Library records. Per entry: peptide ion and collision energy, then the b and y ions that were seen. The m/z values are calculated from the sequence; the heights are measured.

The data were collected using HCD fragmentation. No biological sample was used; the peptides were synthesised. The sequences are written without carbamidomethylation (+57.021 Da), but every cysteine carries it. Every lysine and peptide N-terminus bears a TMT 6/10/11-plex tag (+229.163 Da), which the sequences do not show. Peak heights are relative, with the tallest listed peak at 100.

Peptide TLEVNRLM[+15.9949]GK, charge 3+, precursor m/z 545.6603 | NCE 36
290.670 6 y3++
331.218 30 b1+
347.212 5 y4++
376.276 16 y1+
425.263 3 y5++
433.297 81 y2+
444.302 26 b2+
471.782 49 b6++
528.324 6 b7++
531.818 22 y7++
573.345 100 b3+
580.333 33 y3+
596.339 8 y8++
601.842 2 b8++
652.882 18 y9++
672.413 67 b4+
693.417 17 y4+
786.456 26 b5+
942.557 2 b6+
1055.641 2 b7+

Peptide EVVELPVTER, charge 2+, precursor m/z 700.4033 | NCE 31
304.162 4 y2+
359.213 59 b1+
405.209 5 y3+
458.281 41 b2+
504.278 2 y4+
557.350 31 b3+
601.330 28 y5+
686.392 100 b4+
714.414 47 y6+
799.476 94 b5+
843.457 24 y7+
896.529 6 b6+
942.525 36 y8+
995.597 19 b7+
1041.594 39 y9+
1096.645 6 b8+
1225.688 13 b9+

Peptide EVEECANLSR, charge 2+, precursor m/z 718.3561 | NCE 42
175.119 100 y1+
262.151 22 y2+
359.213 83 b1+
375.235 10 y3+
458.281 31 b2+
489.278 7 y4+
560.315 8 y5+
587.324 35 b3+
716.366 32 b4+
720.346 17 y6+
849.388 15 y7+
876.397 21 b5+
947.434 13 b6+
978.431 9 y8+
1061.477 11 b7+
1077.499 10 y9+

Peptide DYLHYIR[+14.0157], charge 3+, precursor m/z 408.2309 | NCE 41
189.135 30 y1+
301.674 6 y4++
302.219 11 y2+
345.197 100 b1+
465.282 28 y3+
508.260 42 b2+
602.341 8 y4+
621.345 9 b3+

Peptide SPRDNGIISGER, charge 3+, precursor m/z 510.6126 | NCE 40
175.119 100 y1+
181.095 1 y3++
281.153 2 y5++
285.682 13 b3++
304.162 2 y2+
317.202 31 b1+
343.195 29 b4++
361.183 15 y3+
400.217 7 b5++
428.727 29 b6++
448.215 67 y4+
485.269 37 b7++
541.811 18 b8++
558.791 1 y10++
561.299 79 y5+
585.327 16 b9++
607.318 17 y11++
613.838 21 b10++
674.383 12 y6+
678.359 27 b11++
685.383 4 b4+
731.405 20 y7+
799.426 1 b5+
845.448 23 y8+
856.447 5 b6+
960.474 15 y9+
969.531 9 b7+
1226.669 1 b10+

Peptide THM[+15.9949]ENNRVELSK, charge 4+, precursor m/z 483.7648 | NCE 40
232.158 1 y2++
234.642 53 b2++
308.160 7 b3++
331.218 59 b1+
372.681 4 b4++
376.276 48 y1+
376.852 5 b7+++
429.702 4 b5++
463.308 100 y2+
468.277 91 b2+
480.806 4 y6++
486.724 2 b6++
537.827 19 y7++
576.392 38 y3+
594.849 50 y8++
659.370 57 y9++
678.830 6 b9++
705.434 24 y4+
732.888 4 y10++
804.503 17 y5+

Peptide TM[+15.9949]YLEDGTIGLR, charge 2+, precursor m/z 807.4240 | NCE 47
175.119 84 y1+
288.203 8 y2+
331.218 46 b1+
345.224 13 y3+
458.309 15 y4+
478.253 10 b2+
559.356 4 y5+
616.378 100 y6+
641.317 7 b3+
642.319 2 y11++
731.405 12 y7+
754.401 2 b4+
860.447 3 y8+
973.531 4 y9+
1136.595 3 y10+

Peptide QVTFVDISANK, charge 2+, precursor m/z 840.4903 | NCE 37
358.229 100 b1+
376.276 39 y1+
457.297 51 b2+
490.319 27 y2+
558.345 39 b3+
561.356 19 y3+
648.388 42 y4+
705.413 33 b4+
761.472 44 y5+
804.482 27 b5+
876.499 32 y6+
919.509 72 b6+
975.567 16 y7+
1032.593 17 b7+
1119.625 10 b8+
1122.636 18 y8+
1190.662 4 b9+
1223.683 23 y9+
1304.705 7 b10+
1322.752 18 y10+

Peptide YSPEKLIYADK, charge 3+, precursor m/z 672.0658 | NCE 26
376.276 61 y1+
393.234 19 b1+
480.266 17 b2+
491.303 12 y2+
532.313 23 b5++
562.340 25 y3+
588.855 50 b6++
645.397 100 b7++
654.918 25 y7++
706.361 12 b4+
725.403 62 y4+
726.929 30 b8++
762.447 19 b9++
767.966 28 y9++
811.482 31 y10++
819.961 70 b10++
838.487 17 y5+
951.571 6 y6+

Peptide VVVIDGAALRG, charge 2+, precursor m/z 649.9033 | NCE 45
232.140 8 y2+
329.239 55 b1+
345.224 5 y3+
416.262 3 y4+
428.307 41 b2+
487.299 10 y5+
527.375 37 b3+
544.320 100 y6+
640.460 8 b4+
659.347 5 y7+
755.486 10 b5+
772.431 4 y8+
812.508 17 b6+
871.500 5 y9+
883.545 9 b7+
954.582 3 b8+
970.568 7 y10+

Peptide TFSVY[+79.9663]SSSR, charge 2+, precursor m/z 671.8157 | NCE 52
175.119 100 y1+
262.151 16 y2+
331.218 37 b1+
349.183 9 y3+
436.215 7 y4+
478.286 28 b2+
565.318 46 b3+
664.387 10 b4+
679.245 2 y5+
865.345 1 y7+